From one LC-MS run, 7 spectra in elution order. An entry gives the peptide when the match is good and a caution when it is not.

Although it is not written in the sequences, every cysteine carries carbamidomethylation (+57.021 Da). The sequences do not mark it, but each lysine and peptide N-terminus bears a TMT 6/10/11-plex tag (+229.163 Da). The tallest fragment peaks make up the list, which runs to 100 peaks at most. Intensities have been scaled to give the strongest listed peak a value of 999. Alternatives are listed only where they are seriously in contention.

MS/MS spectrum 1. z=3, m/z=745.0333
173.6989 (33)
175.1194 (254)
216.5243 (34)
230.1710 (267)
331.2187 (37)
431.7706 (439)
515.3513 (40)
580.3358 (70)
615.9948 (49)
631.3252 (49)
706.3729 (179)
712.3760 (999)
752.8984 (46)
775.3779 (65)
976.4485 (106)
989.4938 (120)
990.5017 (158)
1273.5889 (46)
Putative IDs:
* TGNESGSNLS(ph)DSGSVKR	likely, 70%
* TGNESGSNLSDS(ph)GSVKR	unlikely, 5%
* TGNESGSNLSDSGS(ph)VKR	unlikely, 5%
Annotated peaks for the leading candidate:
y1 175.1194
cleaved tag 230.1710
b1 331.2187
y6++ 431.7706
y2-NH3 515.3513
y9-H3PO4++ 580.3358
b4 631.3252
parent-H3PO4+++ 712.3760
y13-H3PO4++ 752.8984
b6 775.3779
b8 976.4485
b11-H3PO4 1273.5889

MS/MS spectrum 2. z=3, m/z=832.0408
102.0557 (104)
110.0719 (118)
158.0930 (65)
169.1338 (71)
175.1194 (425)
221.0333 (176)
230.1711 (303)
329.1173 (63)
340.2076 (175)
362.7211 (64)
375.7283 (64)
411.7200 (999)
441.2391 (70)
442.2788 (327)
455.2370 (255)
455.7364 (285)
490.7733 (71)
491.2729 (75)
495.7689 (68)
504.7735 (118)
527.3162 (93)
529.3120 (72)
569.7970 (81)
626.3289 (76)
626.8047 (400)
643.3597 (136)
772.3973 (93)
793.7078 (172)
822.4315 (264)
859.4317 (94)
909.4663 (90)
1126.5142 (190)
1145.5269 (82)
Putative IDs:
* RASYDSVEDS(ph)SESENSPVAR	possible, 50%
* RASYDSVEDSS(ph)ESENSPVAR	possible, 40%
Annotated peaks for the leading candidate:
immonium E 102.0557
y1-NH3 158.0930
y1 175.1194
cleaved tag 230.1711
b5++ 411.7200
y4 442.2788
b6++ 455.2370
b6++ 13C 455.7364
b7-H2O++ 495.7689
b7++ 504.7735
b3-NH3 527.3162
y5 529.3120
y6-NH3 626.3289
b9++ 626.8047
y6 643.3597
y7 772.3973
b5 822.4315
y8 859.4317
b6 909.4663

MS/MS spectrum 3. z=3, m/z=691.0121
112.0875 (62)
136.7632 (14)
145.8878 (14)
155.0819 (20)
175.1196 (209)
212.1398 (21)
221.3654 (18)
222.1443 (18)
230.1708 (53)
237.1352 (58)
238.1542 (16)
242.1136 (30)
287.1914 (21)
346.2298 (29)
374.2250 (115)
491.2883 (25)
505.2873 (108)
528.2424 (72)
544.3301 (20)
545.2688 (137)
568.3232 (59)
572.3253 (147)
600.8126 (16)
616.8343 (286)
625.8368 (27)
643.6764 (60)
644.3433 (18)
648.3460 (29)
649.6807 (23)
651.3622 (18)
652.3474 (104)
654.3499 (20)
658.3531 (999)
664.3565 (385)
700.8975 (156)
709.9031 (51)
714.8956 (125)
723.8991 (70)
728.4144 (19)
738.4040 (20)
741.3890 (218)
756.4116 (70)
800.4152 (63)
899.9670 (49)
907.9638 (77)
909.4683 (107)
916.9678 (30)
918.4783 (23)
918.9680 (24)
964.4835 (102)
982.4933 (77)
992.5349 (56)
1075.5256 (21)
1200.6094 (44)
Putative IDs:
* GSPTPSPRPGS(ph)PVPGSER	confident, 98%
Theoretical neutral mass: 2070.0098 Da
Annotated peaks:
immonium R-NH3 112.0875
internal PG 155.0819
y1 175.1196
cleaved tag 230.1708
internal PGS 242.1136
b1 287.1914
a2 346.2298
b2 374.2250
b8++ 505.2873
y5-NH3 528.2424
a4 544.3301
y5 545.2688
b4 572.3253
b11-H3PO4++ 616.8343
y6 644.3433
b5-H2O 651.3622
parent-H3PO4+++ 658.3531
b13-H3PO4++ 714.8956
a6 728.4144
b6-H2O 738.4040
y7 741.3890
b6 756.4116
y16-H3PO4++ 800.4152
b17-H3PO4++ 899.9670
y10-H3PO4 964.4835
b8-NH3 992.5349

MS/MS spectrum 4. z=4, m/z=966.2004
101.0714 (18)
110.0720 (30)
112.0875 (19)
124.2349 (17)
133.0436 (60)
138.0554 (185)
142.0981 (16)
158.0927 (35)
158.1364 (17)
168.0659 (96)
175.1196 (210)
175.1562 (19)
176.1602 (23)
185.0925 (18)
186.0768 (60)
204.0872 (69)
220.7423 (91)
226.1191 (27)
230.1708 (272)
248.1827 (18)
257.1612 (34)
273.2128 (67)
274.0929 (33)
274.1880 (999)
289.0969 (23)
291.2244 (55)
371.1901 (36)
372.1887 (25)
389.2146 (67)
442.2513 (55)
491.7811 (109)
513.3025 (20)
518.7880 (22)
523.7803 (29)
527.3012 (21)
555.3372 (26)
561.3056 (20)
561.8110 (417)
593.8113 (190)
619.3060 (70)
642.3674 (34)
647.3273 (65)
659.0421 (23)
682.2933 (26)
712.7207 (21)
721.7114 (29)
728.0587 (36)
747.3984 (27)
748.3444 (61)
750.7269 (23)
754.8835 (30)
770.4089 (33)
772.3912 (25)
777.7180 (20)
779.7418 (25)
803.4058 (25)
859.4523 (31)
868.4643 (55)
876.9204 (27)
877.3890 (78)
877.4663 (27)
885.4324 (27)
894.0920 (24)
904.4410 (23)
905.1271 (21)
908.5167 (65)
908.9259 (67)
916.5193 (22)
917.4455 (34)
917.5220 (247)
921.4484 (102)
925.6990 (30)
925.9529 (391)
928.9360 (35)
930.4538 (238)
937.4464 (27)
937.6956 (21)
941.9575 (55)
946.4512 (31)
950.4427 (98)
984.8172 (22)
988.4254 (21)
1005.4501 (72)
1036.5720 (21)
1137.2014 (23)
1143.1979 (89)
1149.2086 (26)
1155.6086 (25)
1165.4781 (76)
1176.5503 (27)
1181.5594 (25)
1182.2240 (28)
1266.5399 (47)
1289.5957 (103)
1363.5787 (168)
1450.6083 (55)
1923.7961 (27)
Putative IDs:
* M(ox)ELSPSRAS(ph)PGKSGPQCSSPTCQEETEDVR	probable, 85%
* M(ox)ELS(ph)PSRASPGKSGPQCSSPTCQEETEDVR	unlikely, 10%
Theoretical neutral mass: 3860.7422 Da
Annotated peaks for the leading candidate:
immonium Q 101.0714
immonium R-NH3 112.0875
immonium C(cam) 133.0436
y1-NH3 158.0927
y1 175.1196
cleaved tag 230.1708
y2-NH3 257.1612
y2 274.1880
y3-NH3 372.1887
y3 389.2146
b2-CH4SO 442.2513
b7++ 523.7803
b3-CH4SO 555.3372
b9-H3PO4++ 593.8113
y5 619.3060
b4-CH4SO 642.3674
b14+++ 647.3273
y11++ 682.2933
y6 748.3444
b5 803.4058
y7 877.3890
y8-NH3 988.4254
y8 1005.4501
y9 1165.4781
y10 1266.5399
y21++ 1289.5957
y11 1363.5787
y12 1450.6083

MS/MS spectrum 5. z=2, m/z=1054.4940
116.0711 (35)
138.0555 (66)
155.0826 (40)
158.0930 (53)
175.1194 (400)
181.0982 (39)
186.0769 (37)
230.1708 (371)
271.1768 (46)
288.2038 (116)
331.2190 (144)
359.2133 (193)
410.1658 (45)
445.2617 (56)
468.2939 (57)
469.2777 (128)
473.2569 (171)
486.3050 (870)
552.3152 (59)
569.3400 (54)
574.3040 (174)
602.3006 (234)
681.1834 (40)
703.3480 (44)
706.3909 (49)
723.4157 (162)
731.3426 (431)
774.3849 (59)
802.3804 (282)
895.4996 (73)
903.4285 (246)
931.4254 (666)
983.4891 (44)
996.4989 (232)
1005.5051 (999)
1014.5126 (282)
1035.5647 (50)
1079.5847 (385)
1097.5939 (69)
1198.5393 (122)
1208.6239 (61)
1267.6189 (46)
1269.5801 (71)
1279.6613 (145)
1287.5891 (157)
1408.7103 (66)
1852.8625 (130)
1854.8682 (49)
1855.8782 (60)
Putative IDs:
* ENEEAEPSTAPGT(ph)PTLR	confident, 99%
Theoretical neutral mass: 2106.9673 Da
Annotated peaks:
internal PG 155.0826
y1-NH3 158.0930
y1 175.1194
cleaved tag 230.1708
y2-NH3 271.1768
y2 288.2038
a1 331.2190
b1 359.2133
a2 445.2617
y4-H2O 468.2939
y4-NH3 469.2777
b2 473.2569
y4 486.3050
y5-H3PO4 569.3400
a3 574.3040
b3 602.3006
a4 703.3480
y7-H3PO4 723.4157
b4 731.3426
a5 774.3849
b5 802.3804
y9-H3PO4 895.4996
a6 903.4285
b6 931.4254
parent-H3PO4++ 1005.5051
y11-H3PO4 1079.5847
b9-H2O 1198.5393
y12-H3PO4 1208.6239
b10-H2O 1269.5801
y13-H3PO4 1279.6613
b10 1287.5891
y14-H3PO4 1408.7103

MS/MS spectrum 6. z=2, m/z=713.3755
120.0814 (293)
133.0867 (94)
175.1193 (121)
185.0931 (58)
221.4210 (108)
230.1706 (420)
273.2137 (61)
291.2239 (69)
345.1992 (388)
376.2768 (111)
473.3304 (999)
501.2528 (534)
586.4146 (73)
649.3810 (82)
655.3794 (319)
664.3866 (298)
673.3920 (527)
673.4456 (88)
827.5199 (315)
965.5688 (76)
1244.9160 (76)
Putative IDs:
* DSS(ph)PGSLPK	probable, 90%
* DS(ph)SPGSLPK	unlikely, 10%
Theoretical neutral mass: 1424.7318 Da
Annotated peaks for the leading candidate:
cleaved tag 230.1706
b1 345.1992
y1 376.2768
y2 473.3304
b3-H3PO4 501.2528
y3 586.4146
parent-H3PO4++ 664.3866
y4 673.4456
y6 827.5199

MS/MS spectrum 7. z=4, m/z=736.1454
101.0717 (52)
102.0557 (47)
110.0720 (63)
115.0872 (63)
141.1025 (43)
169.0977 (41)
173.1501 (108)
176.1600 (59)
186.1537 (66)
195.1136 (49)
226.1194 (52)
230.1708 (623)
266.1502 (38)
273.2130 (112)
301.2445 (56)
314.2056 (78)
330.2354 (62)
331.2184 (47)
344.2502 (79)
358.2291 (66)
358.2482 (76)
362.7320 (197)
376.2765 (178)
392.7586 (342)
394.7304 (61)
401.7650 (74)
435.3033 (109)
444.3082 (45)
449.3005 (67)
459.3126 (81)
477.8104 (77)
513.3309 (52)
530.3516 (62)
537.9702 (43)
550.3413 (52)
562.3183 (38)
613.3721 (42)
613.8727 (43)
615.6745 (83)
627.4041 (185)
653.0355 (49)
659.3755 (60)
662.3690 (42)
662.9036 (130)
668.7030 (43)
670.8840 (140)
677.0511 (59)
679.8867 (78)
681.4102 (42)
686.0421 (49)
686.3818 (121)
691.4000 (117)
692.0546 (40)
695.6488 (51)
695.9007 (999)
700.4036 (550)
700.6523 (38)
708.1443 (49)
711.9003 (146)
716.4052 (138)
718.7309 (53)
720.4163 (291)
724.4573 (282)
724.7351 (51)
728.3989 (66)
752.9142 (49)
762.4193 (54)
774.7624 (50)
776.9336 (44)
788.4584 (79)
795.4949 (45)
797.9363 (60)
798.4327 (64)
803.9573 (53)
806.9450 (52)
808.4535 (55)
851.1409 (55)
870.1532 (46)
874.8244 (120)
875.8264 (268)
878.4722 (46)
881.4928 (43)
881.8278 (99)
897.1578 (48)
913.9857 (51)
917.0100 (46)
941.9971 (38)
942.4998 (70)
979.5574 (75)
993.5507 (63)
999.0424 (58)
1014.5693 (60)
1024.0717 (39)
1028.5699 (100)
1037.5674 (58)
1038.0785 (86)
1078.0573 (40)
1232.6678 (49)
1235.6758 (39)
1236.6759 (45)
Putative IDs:
* QKS(ph)IGAAEDDRPYLAPPAM(ox)K	confident, 99%
Theoretical neutral mass: 2940.5389 Da
Annotated peaks:
immonium Q 101.0717
immonium E 102.0557
cleaved tag 230.1708
a1 330.2354
b1 358.2291
b2++ 358.2482
y5-CH4SO++ 362.7320
y1 376.2765
b3-H3PO4++ 392.7586
y5++ 394.7304
b4-H3PO4++ 449.3005
y2-CH4SO 459.3126
b5-H3PO4++ 477.8104
b6-H3PO4++ 513.3309
y3-CH4SO 530.3516
b6++ 562.3183
b8-H3PO4++ 613.3721
b8-H3PO4++ 13C 613.8727
y4-CH4SO 627.4041
b9-H3PO4++ 670.8840
y10-NH3++ 686.3818
y4 691.4000
y5-CH4SO 724.4573
b10-H3PO4++ 728.3989
y5 788.4584
y6-CH4SO 795.4949
b15-H3PO4++ 1028.5699

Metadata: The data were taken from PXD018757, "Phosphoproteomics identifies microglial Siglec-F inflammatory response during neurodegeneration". The specimen is from Mus musculus. Peptides were produced with trypsin as the protease. Fragmentation was carried out by HCD.